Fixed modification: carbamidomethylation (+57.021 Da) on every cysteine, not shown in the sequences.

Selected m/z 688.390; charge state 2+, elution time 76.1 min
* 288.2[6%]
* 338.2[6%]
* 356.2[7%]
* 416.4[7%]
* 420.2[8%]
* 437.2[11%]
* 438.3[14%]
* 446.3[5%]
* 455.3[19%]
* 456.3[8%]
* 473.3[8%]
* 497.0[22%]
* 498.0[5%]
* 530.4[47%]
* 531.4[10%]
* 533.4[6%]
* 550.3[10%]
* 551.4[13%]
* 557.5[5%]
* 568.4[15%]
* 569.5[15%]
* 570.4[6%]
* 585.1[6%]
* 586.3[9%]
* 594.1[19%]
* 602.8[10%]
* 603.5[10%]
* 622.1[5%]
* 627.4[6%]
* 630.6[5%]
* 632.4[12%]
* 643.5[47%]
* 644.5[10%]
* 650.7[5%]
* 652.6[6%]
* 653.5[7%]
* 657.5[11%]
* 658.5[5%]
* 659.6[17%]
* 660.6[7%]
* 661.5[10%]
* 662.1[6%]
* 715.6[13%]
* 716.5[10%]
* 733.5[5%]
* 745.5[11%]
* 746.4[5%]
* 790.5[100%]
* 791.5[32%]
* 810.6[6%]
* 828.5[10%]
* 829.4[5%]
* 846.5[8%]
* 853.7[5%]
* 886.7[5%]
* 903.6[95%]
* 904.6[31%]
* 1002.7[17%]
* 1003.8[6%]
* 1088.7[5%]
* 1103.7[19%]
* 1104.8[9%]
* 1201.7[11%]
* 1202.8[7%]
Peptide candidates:
1) NGTTVIFINQIR	0.99
Mods: none; Molecular formula: C61H102N18O18; Calculated mass: 1374.7619 Da; Explained intensity: 66%; Cleavages seen: 9 of 11; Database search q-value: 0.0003; Protein: Protein RecA (recA, Q602A9); Taxon: Mesomycoplasma hyopneumoniae; Neutral mass: 1374.765 Da; Residues whose order the peaks leave open: N1-T3
Fragment matches:
y2	288.2
b4-H2O	356.2
y3	416.4
b5-H2O	455.3
b5	473.3
y4	530.4
y4 isotope	531.4
b6-H2O	568.4
b6-NH3	569.5
b6-NH3 isotope	570.4
b6	586.3
y10-H2O++	594.1
y5	643.5
y5 isotope	644.5
b7	733.5
y6	790.5
y6 isotope	791.5
b8-H2O	828.5
b8	846.5
y7	903.6
y7 isotope	904.6
y8	1002.7
y8 isotope	1003.8
b10	1088.7
y9	1103.7
y9 isotope	1104.8
b11	1201.7
b11 isotope	1202.8

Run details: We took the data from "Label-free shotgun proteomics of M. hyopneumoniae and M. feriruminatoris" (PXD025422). The study covers Mesomycoplasma hyopneumoniae 232 and Mycoplasma feriruminatoris. The peptides result from digestion with trypsin. Instrument and fragmentation method: LTQ Orbitrap Velos, CID. Fragment m/z values are accurate only to about 0.5.